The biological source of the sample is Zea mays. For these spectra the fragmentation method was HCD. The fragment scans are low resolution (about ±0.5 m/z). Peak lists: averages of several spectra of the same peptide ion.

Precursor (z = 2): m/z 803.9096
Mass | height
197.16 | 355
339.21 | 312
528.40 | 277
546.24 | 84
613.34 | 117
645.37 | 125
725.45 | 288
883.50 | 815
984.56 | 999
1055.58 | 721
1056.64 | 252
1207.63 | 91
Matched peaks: y10++ = 528.40 | y6+ = 725.45 | y8+ = 883.50 | y9+ = 984.56 | y10+ = 1055.58 | y10+ isotope = 1056.64 | b14-NH3+ = 1207.63
Peptide candidates:
1. GVGGLPAATGTMNPAHR - 0.90
Mods: none | Explained intensity: 78% | Residues whose order the peaks leave open: G1-A7, G10-T11, M12-R17